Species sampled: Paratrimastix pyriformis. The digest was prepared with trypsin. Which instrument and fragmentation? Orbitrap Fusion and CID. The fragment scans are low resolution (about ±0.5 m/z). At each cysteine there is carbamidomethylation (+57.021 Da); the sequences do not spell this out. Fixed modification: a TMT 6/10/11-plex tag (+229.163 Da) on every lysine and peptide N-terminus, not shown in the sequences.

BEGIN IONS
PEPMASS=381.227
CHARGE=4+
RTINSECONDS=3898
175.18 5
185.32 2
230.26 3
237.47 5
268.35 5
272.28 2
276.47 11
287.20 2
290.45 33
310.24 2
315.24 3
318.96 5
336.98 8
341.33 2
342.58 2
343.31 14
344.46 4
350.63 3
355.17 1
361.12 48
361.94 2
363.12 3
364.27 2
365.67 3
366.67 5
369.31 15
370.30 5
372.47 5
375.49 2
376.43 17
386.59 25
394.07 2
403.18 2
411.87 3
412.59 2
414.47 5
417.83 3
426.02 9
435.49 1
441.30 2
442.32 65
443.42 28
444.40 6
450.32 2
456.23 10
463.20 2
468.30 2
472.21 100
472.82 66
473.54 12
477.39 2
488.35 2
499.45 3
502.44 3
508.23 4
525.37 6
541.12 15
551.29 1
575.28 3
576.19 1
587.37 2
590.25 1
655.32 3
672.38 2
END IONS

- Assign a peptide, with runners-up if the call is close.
  LVHGDVFRPPR
Certainty: 99%

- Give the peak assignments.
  {"175.18": "y1", "272.28": "y2", "369.31": "y3", "525.37": "y4", "672.38": "y5", "336.98": "y5++", "386.59": "y6++", "472.21": "y8++", "541.12": "y9++", "361.12": "y9+++", "343.31": "b1", "442.32": "b2", "290.45": "b3++", "376.43": "b5++", "426.02": "b6++", "499.45": "b7++", "370.30": "y3 M+1"}

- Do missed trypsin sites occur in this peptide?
  None.

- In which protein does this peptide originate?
  Transmembrane 9 superfamily member (PAPYR_7008, A0ABQ8UI02), residues 350 to 360.

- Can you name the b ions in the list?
  b1, b2, b3, b5, b6 and b7.

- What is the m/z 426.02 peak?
  m/z 426.02 is labelled b6++, which refers to the first 6 residues (LVHGDV), charge 2+.